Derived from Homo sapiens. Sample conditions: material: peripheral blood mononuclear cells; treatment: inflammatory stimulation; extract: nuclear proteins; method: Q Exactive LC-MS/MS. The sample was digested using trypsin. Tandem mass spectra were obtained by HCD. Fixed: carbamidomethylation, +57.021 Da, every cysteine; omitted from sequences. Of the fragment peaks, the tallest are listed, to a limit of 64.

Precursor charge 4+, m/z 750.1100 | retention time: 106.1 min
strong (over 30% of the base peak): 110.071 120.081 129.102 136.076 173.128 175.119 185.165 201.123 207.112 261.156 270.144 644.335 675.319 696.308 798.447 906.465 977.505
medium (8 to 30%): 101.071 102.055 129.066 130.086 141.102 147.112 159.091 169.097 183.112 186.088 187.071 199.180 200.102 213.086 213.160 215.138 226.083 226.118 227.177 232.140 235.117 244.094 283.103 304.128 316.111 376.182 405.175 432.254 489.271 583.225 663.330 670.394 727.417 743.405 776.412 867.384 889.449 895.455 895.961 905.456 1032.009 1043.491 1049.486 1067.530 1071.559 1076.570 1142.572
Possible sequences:
  ISSFGQNEAGSEPHIEAHSLELSSLDNK selected as M+1 [0.50]
  ISSFGQN(deam)EAGSEPHIEAHSLELSSLDNK [0.25]
  ISSFGQ(deam)NEAGSEPHIEAHSLELSSLDNK [0.15]
Protein match: AT-rich interactive domain-containing protein 4A (ARID4A, P29374)
Protein positions: 809-836
Precursor neutral mass: 2996.411 Da (M+1 peak)
Peak identities (best match): 147.112 y1 | 261.156 y2 | 376.182 y3 | 489.271 y4 | 663.330 y6 | 776.412 y7 | 905.456 y8 | 895.455 y16++ | 1032.009 y19++ | 1067.530 y20++ | 201.123 b2 | 129.102 y1-H2O | 130.086 y1-NH3 | 183.112 b2-H2O | 270.144 b3-H2O | 173.128 a2 | 101.071 imm. Q | 102.055 imm. E | 110.071 imm. H | 120.081 imm. F | 895.961 y16++ iso1 | 906.465 y8 iso1